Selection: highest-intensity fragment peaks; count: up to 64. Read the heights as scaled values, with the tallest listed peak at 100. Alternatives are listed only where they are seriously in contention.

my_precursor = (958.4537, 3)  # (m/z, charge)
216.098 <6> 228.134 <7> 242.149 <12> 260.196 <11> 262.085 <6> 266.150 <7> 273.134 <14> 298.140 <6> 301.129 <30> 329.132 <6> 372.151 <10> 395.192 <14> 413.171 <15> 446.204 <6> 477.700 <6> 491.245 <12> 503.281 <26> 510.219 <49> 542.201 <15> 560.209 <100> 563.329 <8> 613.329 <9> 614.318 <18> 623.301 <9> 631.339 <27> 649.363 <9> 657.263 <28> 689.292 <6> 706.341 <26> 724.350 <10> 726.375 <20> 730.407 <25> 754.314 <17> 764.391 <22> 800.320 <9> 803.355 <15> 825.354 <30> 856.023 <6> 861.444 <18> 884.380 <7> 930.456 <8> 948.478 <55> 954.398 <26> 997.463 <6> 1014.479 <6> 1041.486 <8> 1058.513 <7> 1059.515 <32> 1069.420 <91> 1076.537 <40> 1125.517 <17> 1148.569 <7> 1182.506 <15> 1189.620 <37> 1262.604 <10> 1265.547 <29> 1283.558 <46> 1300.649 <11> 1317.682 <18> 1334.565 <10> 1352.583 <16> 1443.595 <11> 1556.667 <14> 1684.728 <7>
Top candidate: HYSGDPPAEDLTC[Carbamidomethyl]LQIQSMVQNELK (confidence 99%)
Mods: carbamidomethylation on C13; Molecular formula: C122H193N33O43S2; Monoisotopic mass: 2872.3371 Da; Bond coverage: 19 of 24; Measured neutral mass: 2872.339 Da; Order not fixed by the main ion series: H1-Y2, S3-D5, N22-E23, L24-K25
What each peak is: y2+ +LK (260.196), y4+ +NE (503.281), y5+ +Q (631.339), y6+ +V (730.407), y7+ +M (861.444), y8+ +S (948.478), y9+ +Q (1076.537), y10+ +I (1189.620), y11+ +Q (1317.682), b2+ +HY (301.129), b5+ +SGD (560.209), b6+ +P (657.263), b6++ (329.132), b7+ +P (754.314), b8+ +A (825.354), b9+ +E (954.398), b9++ (477.700), b10+ +D (1069.420), b11+ +L (1182.506), b12+ +T (1283.558), b13+ +C[Carbamidomethyl] (1443.595), b14+ +L (1556.667), b15+ +Q (1684.728), y5-H2O+ (613.329), y5-NH3+ (614.318), y9-NH3+ (1059.515), y11-NH3+ (1300.649), y20-H2O++ (1148.569), b5-H2O+ (542.201), b12-H2O+ (1265.547), a2+ (273.134), int. QS (216.098), int. VQ (228.134), int. LQ (242.149), int. TC[Carbamidomethyl] (262.085), int. PPA (266.150), int. PAE (298.140), int. QNE (372.151), int. PPAE (395.192), int. QSMV (446.204), int. PPAED (510.219), int. PPAEDL (623.301)

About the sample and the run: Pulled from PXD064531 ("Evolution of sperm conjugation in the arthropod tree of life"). Experimental condition: organism: Cuerna striata; material: spermatostyles (pooled from several males); extract: SDS-PAGE gel slice, in-gel tryptic digest; fraction: gel slice 2. For digestion, trypsin was used. Spectra were acquired on Orbitrap Fusion Lumos.